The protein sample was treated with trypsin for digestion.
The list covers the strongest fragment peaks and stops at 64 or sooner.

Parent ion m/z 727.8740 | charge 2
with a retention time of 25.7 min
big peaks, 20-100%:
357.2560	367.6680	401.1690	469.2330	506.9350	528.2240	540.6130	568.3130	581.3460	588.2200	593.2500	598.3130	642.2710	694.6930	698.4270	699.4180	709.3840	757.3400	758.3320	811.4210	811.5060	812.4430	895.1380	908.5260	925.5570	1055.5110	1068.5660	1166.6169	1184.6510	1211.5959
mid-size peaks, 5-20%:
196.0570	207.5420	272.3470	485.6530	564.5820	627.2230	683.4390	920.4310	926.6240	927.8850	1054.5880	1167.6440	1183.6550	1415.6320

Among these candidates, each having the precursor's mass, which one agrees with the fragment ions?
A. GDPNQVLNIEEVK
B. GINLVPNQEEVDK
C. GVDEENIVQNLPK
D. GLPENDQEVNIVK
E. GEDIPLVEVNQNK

Answer: C (GVDEENIVQNLPK).

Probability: 99%
What each peak is:
mz,ion
357.2560,y3+
698.4270,y6+
811.5060,y7+
925.5570,y8+
1054.5880,y9+
1183.6550,y10+
401.1690,b4+
757.3400,b7+
1211.5959,b11+
908.5260,y8-NH3+
1166.6169,y10-NH3+
627.2230,b6-NH3+